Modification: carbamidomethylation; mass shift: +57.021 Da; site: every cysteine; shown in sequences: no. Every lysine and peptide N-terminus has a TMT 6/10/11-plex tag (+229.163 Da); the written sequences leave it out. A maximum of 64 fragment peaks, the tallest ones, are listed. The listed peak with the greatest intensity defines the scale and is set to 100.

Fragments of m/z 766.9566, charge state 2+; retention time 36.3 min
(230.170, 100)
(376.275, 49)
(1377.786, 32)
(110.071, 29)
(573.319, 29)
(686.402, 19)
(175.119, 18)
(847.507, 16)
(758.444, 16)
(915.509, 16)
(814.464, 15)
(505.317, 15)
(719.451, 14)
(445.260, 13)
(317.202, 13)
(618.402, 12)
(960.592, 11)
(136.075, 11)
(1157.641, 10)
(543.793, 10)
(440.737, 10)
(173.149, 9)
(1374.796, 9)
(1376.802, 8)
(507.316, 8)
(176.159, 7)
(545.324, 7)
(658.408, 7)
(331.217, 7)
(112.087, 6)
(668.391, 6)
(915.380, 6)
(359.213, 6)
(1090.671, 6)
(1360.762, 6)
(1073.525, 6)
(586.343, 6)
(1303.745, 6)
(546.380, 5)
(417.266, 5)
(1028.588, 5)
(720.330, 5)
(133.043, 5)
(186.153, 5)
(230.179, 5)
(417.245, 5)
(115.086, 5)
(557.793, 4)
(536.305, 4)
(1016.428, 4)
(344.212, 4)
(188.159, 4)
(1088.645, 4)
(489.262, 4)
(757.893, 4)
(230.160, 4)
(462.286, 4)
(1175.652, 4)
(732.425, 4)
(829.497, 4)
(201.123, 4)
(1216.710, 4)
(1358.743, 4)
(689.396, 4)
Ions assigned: 376.275 (y1), 505.317 (y2), 618.402 (y3), 719.451 (y4), 847.507 (y5), 960.592 (y6), 1088.645 (y7), 1216.710 (y8), 317.202 (b1), 445.260 (b2), 573.319 (b3), 686.402 (b4), 814.464 (b5), 915.509 (b6), 1028.588 (b7), 1157.641 (b8), 829.497 (y5-H2O), 668.391 (b4-H2O), 417.266 (a2), 545.324 (a3), 658.408 (a4), 758.444 (precursor-NH3++), 230.170 (cleaved tag)
Hits: {"SQQIQTLEK": "99%"}
Explained intensity: 57%
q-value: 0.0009
Taxon: Mus musculus
Cleavage: one end was not made by the enzyme
Residues the ladder does not order: none

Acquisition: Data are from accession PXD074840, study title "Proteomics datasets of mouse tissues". The analysed material came from Mus musculus. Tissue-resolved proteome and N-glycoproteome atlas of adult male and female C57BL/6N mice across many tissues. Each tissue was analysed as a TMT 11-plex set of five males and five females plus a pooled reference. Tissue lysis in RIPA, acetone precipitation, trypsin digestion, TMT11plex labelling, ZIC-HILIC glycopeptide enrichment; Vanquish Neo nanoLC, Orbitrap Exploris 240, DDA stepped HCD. Experimental condition: strain: C57BL/6N; sex: male and female mixed in TMT set. The digesting enzyme was trypsin. The instrument in this experiment was Orbitrap Exploris 240; ions were fragmented by HCD.